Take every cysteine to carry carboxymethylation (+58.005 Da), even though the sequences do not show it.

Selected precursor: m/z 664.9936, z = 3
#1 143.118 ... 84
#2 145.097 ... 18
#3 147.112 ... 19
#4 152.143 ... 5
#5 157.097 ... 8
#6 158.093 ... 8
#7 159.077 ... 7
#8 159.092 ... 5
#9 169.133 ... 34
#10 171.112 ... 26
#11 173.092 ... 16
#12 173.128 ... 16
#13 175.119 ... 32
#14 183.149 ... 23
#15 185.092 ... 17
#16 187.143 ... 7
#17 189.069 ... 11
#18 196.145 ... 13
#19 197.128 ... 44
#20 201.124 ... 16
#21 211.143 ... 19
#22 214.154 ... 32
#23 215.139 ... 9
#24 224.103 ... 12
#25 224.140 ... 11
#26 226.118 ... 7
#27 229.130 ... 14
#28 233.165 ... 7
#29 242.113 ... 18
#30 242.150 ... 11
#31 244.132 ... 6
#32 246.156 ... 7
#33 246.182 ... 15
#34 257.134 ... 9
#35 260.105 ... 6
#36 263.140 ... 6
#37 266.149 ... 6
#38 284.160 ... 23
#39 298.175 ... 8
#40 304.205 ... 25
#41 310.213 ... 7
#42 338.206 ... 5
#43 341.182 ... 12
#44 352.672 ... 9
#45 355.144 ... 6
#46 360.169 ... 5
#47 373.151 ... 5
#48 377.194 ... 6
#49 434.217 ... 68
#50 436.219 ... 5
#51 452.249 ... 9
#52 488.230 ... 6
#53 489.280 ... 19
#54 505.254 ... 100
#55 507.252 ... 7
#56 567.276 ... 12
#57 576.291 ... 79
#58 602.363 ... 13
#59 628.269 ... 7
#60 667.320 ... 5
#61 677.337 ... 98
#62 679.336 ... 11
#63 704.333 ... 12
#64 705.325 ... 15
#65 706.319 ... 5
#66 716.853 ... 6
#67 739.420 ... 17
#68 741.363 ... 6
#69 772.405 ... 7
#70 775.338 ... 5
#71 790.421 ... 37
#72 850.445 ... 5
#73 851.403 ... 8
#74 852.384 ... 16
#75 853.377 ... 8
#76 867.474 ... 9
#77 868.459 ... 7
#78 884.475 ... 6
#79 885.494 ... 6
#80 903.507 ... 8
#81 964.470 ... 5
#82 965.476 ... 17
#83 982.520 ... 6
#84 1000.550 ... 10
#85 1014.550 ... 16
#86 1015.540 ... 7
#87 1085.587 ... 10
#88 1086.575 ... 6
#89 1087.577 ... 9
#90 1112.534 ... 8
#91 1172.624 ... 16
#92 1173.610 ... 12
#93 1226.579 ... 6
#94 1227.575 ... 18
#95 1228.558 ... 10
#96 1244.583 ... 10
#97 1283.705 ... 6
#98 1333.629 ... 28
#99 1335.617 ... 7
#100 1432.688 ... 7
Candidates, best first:
1. GLMGTTVCSAFQHLGWVK, almost certain, 99%
Modifications: only the fixed ones
Mass error: -0.4 ppm
Intensity explained: 19%
Cleavages seen: 12 of 17
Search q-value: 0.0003
Protein match: Glutathione S-transferase 3, mitochondrial (MGST3, U3F5B8)
Position in protein: 124-141
Organism: Callithrix jacchus
Cleavage: one end was not made by the enzyme
Residues whose order the peaks leave open: G1-L2, M3-T6, G15-W16
Assignments: 143.118 -> a2 | 1333.629 -> y11 | 171.112 -> b2 | 147.112 -> y1 | 489.280 -> y4 | 739.420 -> y6 | 1014.550 -> y8 | 1172.624 -> y10 | 246.182 -> y2 | 602.363 -> y5 | 1085.587 -> y9 | 867.474 -> y7 | 1432.688 -> y12 | 716.853 -> y12^2+ | 159.092 -> imm(W) | 667.320 -> y11^2+

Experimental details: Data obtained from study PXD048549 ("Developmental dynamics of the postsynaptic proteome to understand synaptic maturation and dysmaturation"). Species in the dataset: Callithrix jacchus and Mus musculus. Sample conditions: health: normal; time: adult; extract: postsynaptic density fraction. Protein digestion was performed with trypsin. Peptides were fragmented with HCD and the spectra were recorded on Q Exactive HF-X.